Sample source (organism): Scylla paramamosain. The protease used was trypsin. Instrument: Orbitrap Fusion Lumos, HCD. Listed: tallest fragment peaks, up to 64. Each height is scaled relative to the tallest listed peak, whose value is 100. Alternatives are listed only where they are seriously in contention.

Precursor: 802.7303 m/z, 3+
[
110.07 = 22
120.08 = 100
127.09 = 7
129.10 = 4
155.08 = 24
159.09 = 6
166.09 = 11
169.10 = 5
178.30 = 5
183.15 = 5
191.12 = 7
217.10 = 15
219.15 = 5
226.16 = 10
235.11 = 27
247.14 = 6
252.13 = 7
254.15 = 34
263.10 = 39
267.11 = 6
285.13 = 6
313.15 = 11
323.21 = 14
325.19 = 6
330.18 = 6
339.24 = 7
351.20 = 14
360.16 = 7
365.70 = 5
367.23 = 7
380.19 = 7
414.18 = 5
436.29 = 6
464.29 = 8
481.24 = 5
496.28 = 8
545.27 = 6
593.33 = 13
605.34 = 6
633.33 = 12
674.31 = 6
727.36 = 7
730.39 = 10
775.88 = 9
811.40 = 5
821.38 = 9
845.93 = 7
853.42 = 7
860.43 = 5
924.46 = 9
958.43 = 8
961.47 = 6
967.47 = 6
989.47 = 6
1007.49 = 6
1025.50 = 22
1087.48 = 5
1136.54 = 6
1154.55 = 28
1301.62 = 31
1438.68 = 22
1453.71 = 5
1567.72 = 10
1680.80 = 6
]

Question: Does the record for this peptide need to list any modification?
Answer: Negative.

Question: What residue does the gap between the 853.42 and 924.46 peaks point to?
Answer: Observed 71.04, residue mass 71.04, matched to alanine (A).

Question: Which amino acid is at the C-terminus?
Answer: Phenylalanine [F].

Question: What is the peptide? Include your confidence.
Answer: FDLPPGVLEHFETATRDPAFF 0.99

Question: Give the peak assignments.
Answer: 120.08 immonium F, 263.10 b(2), 254.15 internal PGV, 1301.62 y(11), 1154.55 y(10), 235.11 a(2), 155.08 internal PG, 1025.50 y(9), 110.07 immonium H, 1438.68 y(12), 351.20 internal PPGV, 593.33 internal PPGVLE, 633.33 internal PGVLEH, 313.15 y(2), 166.09 y(1), 1567.72 y(13), 924.46 y(8), 496.28 internal PGVLE, 464.29 internal PPGVL, 252.13 internal PPG, 367.23 internal PGVL, 380.19 internal LEH, 127.09 internal PG-CO, 853.42 y(7), 1136.54 y(10)-H2O, 267.11 internal EH, 285.13 internal HF, 967.47 y(17)++, 1680.80 y(14), 1007.49 y(9)-H2O, 414.18 internal EHF, 481.24 y(4), 169.10 internal PA

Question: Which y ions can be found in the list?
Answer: y1, y2, y4, y7, y8, y9, y10, y11, y12, y13, y14 and y17.

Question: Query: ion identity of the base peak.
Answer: m/z 120.08 is labelled immonium F, which refers to the immonium ion of phenylalanine.

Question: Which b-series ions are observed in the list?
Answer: b2.